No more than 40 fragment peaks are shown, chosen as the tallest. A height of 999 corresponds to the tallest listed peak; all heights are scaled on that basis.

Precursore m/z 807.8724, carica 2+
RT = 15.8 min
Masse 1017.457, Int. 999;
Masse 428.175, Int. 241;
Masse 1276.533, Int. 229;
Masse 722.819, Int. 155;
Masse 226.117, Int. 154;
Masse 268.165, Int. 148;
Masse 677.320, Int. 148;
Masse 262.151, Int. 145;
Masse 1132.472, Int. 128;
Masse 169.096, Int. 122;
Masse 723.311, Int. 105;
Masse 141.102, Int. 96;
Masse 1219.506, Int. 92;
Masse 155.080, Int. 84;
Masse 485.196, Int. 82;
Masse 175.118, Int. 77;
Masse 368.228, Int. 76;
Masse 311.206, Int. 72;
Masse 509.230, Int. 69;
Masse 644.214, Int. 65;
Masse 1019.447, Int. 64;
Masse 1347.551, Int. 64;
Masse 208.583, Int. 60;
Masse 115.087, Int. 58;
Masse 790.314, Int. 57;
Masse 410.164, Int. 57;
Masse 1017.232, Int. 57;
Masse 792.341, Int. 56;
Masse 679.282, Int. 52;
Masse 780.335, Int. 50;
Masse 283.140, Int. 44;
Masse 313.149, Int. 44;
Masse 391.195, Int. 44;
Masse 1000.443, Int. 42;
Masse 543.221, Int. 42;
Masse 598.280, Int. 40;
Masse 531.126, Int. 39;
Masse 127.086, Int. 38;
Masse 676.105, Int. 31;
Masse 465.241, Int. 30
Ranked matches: {"LGPAGSDPQDTNAESR": "99%"}
Elemental formula: C64H103N21O28; Monoisotopic mass: 1613.7281 Da; Precursor error: +1.3 ppm; Share of listed intensity explained: 77%; Measured neutral mass: 1613.730 Da; Cleavage: one end was not made by the enzyme; Order not fixed by the main ion series: L1-G2, P8-Q9, T11-A13
Marked peaks:
Masse 1017.457, Int. 999 y9;
Masse 428.175, Int. 241 internal SDPQ;
Masse 1276.533, Int. 229 y12;
Masse 722.819, Int. 155 y14²⁺;
Masse 226.117, Int. 154 internal PQ;
Masse 268.165, Int. 148 b3;
Masse 677.320, Int. 148 y6;
Masse 262.151, Int. 145 y2;
Masse 1132.472, Int. 128 y10;
Masse 169.096, Int. 122 internal PA;
Masse 723.311, Int. 105 ?;
Masse 141.102, Int. 96 internal PA-CO;
Masse 1219.506, Int. 92 y11;
Masse 155.080, Int. 84 internal GP;
Masse 485.196, Int. 82 ?;
Masse 175.118, Int. 77 y1;
Masse 368.228, Int. 76 ?;
Masse 311.206, Int. 72 ?;
Masse 509.230, Int. 69 y9²⁺;
Masse 644.214, Int. 65 ?;
Masse 1019.447, Int. 64 ?;
Masse 1347.551, Int. 64 y13;
Masse 208.583, Int. 60 ?;
Masse 115.087, Int. 58 ?;
Masse 790.314, Int. 57 ?;
Masse 410.164, Int. 57 ?;
Masse 1017.232, Int. 57 ?;
Masse 792.341, Int. 56 y7;
Masse 679.282, Int. 52 ?;
Masse 780.335, Int. 50 ?;
Masse 283.140, Int. 44 internal GPAG;
Masse 313.149, Int. 44 internal PAGS;
Masse 391.195, Int. 44 y3;
Masse 1000.443, Int. 42 y9-NH3;
Masse 543.221, Int. 42 ?;
Masse 598.280, Int. 40 b7;
Masse 531.126, Int. 39 ?;
Masse 127.086, Int. 38 internal GP-CO;
Masse 676.105, Int. 31 ?;
Masse 465.241, Int. 30 b6-H2O

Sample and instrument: The enzyme used for digestion was trypsin. The mass spectrometer used was Q Exactive, with HCD as the fragmentation method.